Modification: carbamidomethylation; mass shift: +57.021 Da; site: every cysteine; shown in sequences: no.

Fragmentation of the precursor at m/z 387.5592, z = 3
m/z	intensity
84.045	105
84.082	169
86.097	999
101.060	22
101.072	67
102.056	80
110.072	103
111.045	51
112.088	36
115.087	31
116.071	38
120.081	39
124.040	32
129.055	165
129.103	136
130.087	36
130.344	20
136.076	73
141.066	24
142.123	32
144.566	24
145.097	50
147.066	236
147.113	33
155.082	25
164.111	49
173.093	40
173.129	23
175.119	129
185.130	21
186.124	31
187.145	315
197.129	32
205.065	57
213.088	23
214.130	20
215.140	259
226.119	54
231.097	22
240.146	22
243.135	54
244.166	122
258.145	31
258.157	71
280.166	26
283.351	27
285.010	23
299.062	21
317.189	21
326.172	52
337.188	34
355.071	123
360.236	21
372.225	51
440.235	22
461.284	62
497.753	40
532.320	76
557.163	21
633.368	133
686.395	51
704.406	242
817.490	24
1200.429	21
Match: LETIATATGKR, 99%
Modified residues: none; Monoisotopic mass: 1159.6561 Da; Precursor error: -0.3 ppm; Explained intensity: 53%; Backbone bonds with an ion: 8 of 10; Precursor neutral mass: 1159.656 Da; Order taken from the database: L1-E2, G9-K10
Labelled peaks:
y1: 175.119
y3: 360.236
y4: 461.284
y5: 532.320
y6: 633.368
y6++: 317.189
y7: 704.406
y8: 817.490
b2: 243.135
y7-H2O: 686.395
b3-H2O: 326.172
a2: 215.140
int AT-CO: 145.097
int AT-H2O: 155.082
int AT: 173.093
int IA: 185.130
int GK: 186.124
int ET-H2O: 213.088
int ET: 231.097
imm(E-H2O): 84.045
imm(K-NH3): 84.082
imm(L/I): 86.097
imm(E): 102.056
imm(R-NH3): 112.088

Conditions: Organism: Dicentrarchus labrax. Sample details: material: liver; time: 85 days of feeding. Cleaved with trypsin. MS used: Q Exactive.